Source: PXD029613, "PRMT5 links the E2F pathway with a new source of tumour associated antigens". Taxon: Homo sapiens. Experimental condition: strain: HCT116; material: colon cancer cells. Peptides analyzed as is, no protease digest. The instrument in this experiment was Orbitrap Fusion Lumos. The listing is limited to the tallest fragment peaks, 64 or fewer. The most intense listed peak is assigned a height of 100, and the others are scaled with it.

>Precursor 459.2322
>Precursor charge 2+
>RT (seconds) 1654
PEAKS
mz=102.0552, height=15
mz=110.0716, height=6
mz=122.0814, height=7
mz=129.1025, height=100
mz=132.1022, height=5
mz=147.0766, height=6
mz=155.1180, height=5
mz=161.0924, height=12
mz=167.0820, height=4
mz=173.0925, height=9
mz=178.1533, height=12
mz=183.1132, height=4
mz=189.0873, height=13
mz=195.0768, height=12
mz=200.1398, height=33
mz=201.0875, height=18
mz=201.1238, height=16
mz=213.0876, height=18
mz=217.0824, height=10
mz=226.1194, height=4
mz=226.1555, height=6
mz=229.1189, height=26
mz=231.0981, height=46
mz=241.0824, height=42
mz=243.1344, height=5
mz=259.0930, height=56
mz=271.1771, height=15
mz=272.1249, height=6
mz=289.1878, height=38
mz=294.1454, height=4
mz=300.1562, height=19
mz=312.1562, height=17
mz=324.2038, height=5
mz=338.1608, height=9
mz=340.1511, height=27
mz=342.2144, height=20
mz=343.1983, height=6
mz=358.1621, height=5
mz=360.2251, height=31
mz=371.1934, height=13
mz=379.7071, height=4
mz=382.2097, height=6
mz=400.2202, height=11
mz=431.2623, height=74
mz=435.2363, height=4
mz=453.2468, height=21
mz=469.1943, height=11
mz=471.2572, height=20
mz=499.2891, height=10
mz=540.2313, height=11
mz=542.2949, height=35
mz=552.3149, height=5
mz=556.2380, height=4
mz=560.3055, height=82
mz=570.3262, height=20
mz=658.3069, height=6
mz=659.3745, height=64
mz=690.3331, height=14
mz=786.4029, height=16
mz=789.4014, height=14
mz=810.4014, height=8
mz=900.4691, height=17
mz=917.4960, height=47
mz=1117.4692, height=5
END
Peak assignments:
| m/z | ion |
|---|---|
| 102.0552 | a1 |
| 161.0924 | y2 |
| 173.0925 | int. EA-CO |
| 200.1398 | int. AK |
| 201.0875 | int. EA |
| 201.1238 | int. EV-CO |
| 229.1189 | int. EV |
| 231.0981 | a2 |
| 241.0824 | b2-H2O |
| 259.0930 | b2 |
| 271.1771 | y3-H2O |
| 272.1249 | int. EAA |
| 289.1878 | y3 |
| 300.1562 | int. VEA |
| 340.1511 | b3-H2O |
| 342.2144 | y4-H2O |
| 343.1983 | y4-NH3 |
| 358.1621 | b3 |
| 360.2251 | y4 |
| 371.1934 | int. VEAA |
| 400.2202 | int. EAAK |
| 431.2623 | y5 |
| 469.1943 | b4-H2O |
| 540.2313 | b5-H2O |
| 542.2949 | y6-H2O |
| 560.3055 | y6 |
| 659.3745 | y7 |
| 810.4014 | b8-H2O |
Candidate sequences:
- EEVEAAKAA | 0.99
PTMs: none
Theoretical neutral mass: 916.4502 Da
Error: -0.4 ppm
Intensity explained: 62%
Backbone bonds with an ion: 6 of 8
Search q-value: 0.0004
Protein: UBX domain-containing protein 4 (UBXN4, Q92575)
Protein positions: 288-296
Order taken from the database: none